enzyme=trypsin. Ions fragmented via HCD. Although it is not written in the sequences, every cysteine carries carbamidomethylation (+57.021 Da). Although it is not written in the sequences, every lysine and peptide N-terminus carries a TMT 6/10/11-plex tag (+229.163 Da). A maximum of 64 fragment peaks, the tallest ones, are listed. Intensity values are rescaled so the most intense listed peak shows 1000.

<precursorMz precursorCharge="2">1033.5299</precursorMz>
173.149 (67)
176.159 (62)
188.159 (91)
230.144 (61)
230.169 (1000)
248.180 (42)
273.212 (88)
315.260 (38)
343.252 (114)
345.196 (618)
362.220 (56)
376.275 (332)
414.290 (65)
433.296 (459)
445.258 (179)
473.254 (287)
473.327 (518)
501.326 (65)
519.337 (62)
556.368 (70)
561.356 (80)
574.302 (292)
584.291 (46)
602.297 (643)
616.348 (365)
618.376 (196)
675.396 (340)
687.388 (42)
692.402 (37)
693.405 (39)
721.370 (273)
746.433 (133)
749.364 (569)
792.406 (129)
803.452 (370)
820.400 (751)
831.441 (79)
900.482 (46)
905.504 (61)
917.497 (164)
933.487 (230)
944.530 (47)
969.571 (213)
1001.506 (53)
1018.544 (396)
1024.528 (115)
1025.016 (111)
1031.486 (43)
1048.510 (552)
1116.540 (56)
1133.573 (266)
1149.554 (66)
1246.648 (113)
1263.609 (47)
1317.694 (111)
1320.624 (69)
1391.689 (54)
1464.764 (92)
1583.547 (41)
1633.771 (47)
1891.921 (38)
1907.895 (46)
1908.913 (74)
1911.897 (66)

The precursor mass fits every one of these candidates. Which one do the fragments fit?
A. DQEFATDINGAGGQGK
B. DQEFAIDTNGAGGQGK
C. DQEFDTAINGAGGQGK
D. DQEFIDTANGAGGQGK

The answer is B, DQEFAIDTNGAGGQGK. Match counts for b and y ions: 21 for A, 24 for B, 19 for C and 19 for D.

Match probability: 0.99
Peak identities: 230.17 = intact tag, 820.40 = b5, 602.30 = b3, 345.20 = b1, 749.36 = b4, 1048.51 = b7, 433.30 = y2, 1018.54 = y9, 803.45 = y7, 675.40 = y5, 376.28 = y1, 574.30 = a3, 473.25 = b2, 721.37 = a4, 1133.57 = y10, 933.49 = b6, 618.38 = y4, 445.26 = a2, 917.50 = y8, 746.43 = y6, 792.41 = a5, 1024.53 = prec-H2O(2+), 1246.65 = y11, 1025.02 = prec-NH3(2+), 1317.69 = y12, 1464.76 = y13, 561.36 = y3, 1320.62 = b10, 1149.55 = b8, 1116.54 = y10-NH3, 1633.77 = b14, 1263.61 = b9, 584.29 = b3-H2O, 1031.49 = b7-NH3